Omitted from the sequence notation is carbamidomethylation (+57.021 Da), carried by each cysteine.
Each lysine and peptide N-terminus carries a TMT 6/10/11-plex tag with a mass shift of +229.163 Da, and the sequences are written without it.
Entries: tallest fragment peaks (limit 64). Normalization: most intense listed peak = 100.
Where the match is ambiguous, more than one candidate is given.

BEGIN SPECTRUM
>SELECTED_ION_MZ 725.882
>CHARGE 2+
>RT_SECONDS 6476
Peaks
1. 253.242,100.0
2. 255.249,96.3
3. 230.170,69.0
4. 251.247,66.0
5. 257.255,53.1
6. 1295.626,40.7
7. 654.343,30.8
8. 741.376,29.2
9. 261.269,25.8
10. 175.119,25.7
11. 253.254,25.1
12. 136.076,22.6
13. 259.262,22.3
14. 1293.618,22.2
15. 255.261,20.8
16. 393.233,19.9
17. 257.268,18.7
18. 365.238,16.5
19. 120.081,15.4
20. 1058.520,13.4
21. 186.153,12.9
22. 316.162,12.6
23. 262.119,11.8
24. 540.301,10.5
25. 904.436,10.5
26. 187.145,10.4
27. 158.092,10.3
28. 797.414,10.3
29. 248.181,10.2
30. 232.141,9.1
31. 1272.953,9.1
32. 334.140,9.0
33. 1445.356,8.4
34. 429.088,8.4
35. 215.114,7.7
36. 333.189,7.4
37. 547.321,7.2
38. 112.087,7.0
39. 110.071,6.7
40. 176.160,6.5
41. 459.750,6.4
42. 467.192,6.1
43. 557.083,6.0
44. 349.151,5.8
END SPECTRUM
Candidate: YFNSYTITGR, 0.99
Modifications: only the fixed ones | Share of listed intensity explained: 36% | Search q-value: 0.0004 | Organism: Cyprinodon variegatus | Measured neutral mass: 1449.749 Da | Order not shown by the fragments: T6-I7
Labelled peaks:
230.170,cleaved tag
654.343,b3+
741.376,b4+
175.119,y1+
136.076,immonium Y
393.233,b1+
365.238,a1+
120.081,immonium F
1058.520,y9+
316.162,y3-NH3+
540.301,b2+
904.436,b5+
158.092,y1-NH3+
797.414,y7+
232.141,y2+
215.114,y2-NH3+
333.189,y3+
547.321,y5+
112.087,immonium R-NH3
349.151,internal FNS

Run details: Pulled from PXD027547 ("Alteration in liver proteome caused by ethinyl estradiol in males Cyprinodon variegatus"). The sample under study is from Cyprinodon variegatus. Experimental condition: run type: fraction series; material: liver; sex: male; TMT mix: 5 ethinyl estradiol 100 ng/L pools and 5 solvent control (DMSO) pools; time: 7 days exposure. The proteins underwent trypsin digestion. Source instrument: LTQ Orbitrap Elite.